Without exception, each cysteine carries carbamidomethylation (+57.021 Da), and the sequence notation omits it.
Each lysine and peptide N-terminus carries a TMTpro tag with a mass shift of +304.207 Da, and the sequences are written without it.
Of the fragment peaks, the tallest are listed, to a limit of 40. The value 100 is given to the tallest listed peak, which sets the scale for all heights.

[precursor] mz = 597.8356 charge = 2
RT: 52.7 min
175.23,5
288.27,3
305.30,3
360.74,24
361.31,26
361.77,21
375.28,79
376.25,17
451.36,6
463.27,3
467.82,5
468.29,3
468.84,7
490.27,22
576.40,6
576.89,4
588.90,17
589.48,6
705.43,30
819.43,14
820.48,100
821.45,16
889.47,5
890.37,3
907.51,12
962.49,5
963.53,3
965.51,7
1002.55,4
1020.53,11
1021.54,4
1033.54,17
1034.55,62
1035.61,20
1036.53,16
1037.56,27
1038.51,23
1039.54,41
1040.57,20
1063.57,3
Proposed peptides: {"ASLEN[Deamidated]SLR": 0.99}
Molecular formula: C44[13C]7H88N12[15N]2O18 | Explained intensity: 50% | Bonds covered: 7 of 7 | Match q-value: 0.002 | From protein: Keratin, type I cytoskeletal 18 (KRT18, P05783) | Position in protein: 318-325 | Residues whose order the peaks leave open: none
Identified fragments: 175.23 (y1), 288.27 (y2), 375.28 (y3), 376.25 (b1), 463.27 (b2), 490.27 (y4), 576.40 (b3), 588.90 (p-H2O^2), 705.43 (b4), 819.43 (y7), 820.48 (b5), 821.45 (b5 iso1), 889.47 (b6-H2O), 907.51 (b6), 1002.55 (b7-H2O), 1020.53 (b7), 1021.54 (b7 iso1)

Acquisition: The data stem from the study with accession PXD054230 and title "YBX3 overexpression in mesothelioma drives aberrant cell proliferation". The sample material stems from Homo sapiens. Experimental condition: material: cultured cells; mixed conditions: mesothelioma patient-derived cell lines 7T, 8T, 13T and healthy primary control cells. The proteins were cleaved with trypsin. Measured on Orbitrap Fusion Lumos (CID). Fragment masses are of low resolution, good to about 0.5 m/z.